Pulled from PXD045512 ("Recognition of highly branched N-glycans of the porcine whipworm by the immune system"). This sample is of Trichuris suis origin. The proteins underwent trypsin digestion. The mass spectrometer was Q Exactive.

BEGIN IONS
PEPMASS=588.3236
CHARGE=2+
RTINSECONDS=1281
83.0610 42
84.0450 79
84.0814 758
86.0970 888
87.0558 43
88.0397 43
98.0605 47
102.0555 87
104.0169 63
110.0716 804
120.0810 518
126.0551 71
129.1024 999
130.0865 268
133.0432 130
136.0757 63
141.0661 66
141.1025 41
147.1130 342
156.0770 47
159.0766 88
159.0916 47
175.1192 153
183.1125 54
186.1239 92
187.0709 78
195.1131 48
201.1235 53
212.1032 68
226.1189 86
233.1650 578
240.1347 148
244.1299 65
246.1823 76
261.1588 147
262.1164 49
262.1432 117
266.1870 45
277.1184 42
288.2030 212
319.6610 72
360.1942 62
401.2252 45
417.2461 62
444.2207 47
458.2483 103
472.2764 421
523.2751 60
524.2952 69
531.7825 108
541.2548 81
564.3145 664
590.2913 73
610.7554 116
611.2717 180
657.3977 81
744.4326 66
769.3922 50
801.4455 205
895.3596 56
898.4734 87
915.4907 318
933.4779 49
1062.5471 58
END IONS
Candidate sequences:
1. IFNGSGKPIDK (0.99)
Modified residues: none
Precursor error: -1.7 ppm
Intensity explained: 60%
Cleavages seen: 8 of 10
Protein match: Vacuolar proton pump subunit B (M513_09883, A0A085N7Z9)
Protein's organism: Trichuris suis
Order not fixed by the main ion series: G6-K7, P8-I9
Annotated peaks: {"84.0814": "imm(K-NH3)", "86.0970": "imm(L/I)", "87.0558": "imm(N)", "88.0397": "imm(D)", "120.0810": "imm(F)", "129.1024": "y(1)-H2O", "130.0865": "y(1)-NH3", "147.1130": "y(1)", "186.1239": "internal-GK", "233.1650": "a(2)", "244.1299": "y(2)-H2O", "261.1588": "b(2)", "262.1164": "internal-FN", "262.1432": "y(2)", "401.2252": "y(8) 2+", "458.2483": "y(9) 2+", "472.2764": "y(4)", "523.2751": "y(10)-NH3 2+", "531.7825": "y(10) 2+", "657.3977": "y(6)", "744.4326": "y(7)", "801.4455": "y(8)", "898.4734": "y(9)-NH3", "915.4907": "y(9)", "1062.5471": "y(10)"}